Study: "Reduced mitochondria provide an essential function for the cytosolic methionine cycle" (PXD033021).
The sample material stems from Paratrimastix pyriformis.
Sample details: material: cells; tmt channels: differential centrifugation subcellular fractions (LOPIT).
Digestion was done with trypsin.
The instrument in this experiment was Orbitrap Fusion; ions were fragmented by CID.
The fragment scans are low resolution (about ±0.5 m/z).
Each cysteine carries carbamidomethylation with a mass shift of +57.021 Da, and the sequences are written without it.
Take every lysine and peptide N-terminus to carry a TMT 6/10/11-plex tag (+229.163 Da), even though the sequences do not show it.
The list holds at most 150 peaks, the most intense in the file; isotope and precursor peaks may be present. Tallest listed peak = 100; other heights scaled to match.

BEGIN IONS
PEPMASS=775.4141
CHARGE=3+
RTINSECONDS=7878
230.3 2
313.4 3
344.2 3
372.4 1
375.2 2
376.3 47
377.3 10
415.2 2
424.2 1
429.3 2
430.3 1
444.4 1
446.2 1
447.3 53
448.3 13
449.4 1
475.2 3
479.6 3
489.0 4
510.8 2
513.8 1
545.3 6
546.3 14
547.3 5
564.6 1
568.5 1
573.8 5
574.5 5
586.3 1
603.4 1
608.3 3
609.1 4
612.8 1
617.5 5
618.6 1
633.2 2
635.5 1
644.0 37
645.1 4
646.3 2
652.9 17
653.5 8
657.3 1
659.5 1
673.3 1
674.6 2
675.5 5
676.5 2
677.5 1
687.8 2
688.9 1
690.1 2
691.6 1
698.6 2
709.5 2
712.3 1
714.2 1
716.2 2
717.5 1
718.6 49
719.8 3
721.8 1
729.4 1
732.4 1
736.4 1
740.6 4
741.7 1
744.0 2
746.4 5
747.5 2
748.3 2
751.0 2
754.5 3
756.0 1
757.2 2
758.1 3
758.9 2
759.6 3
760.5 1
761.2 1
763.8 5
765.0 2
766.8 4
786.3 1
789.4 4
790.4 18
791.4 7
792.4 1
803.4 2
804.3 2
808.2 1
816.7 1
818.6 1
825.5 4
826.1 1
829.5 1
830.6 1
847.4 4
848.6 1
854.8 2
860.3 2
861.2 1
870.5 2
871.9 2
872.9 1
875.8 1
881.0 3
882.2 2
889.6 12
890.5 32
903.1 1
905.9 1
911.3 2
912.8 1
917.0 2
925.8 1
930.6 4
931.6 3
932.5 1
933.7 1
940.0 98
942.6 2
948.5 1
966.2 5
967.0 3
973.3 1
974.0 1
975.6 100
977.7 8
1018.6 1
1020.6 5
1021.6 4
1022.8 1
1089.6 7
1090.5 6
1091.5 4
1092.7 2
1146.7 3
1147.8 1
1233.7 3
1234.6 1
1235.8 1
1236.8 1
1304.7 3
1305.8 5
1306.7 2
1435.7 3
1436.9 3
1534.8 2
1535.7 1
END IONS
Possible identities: {"AAM[Oxidation]GGLTELGSAMVDEVAK": 0.99}
Mods: oxidation on M3
Formula: C93[13C]8H172N22[15N]2O33S2
Calculated mass: 2323.2169 Da
Error: +1.5 ppm
Share of listed intensity explained: 45%
Protein: EF-hand domain-containing protein (PAPYR_7501, A0ABQ8UCX7)
Protein positions: 83-101
Organism: Paratrimastix pyriformis
Residues the ladder does not order: A1-G5, E8-L9
Peaks accounted for: 344.2: a2, 376.3: y1, 377.3: y1 13C, 429.3: y2-18, 447.3: y2, 448.3: y2 13C, 545.3: b9^2, 546.3: y3, 547.3: y3 13C, 573.8: b10^2, 608.3: b11-18^2, 617.5: b11^2, 633.2: b5, 644.0: b12-18^2, 652.9: b12^2, 675.5: y4, 676.5: y4 13C, 718.6: b13^2, 746.4: b6, 747.5: b6 13C, 758.9: b14-18^2, 790.4: y5, 791.4: y5 13C, 825.5: b15^2, 847.4: b7, 848.6: b7 13C, 881.0: b16-18^2, 889.6: y6, 1020.6: y7, 1089.6: b9, 1146.7: b10, 1147.8: b10 13C, 1233.7: b11, 1234.6: b11 13C, 1304.7: b12, 1435.7: b13, 1436.9: b13 13C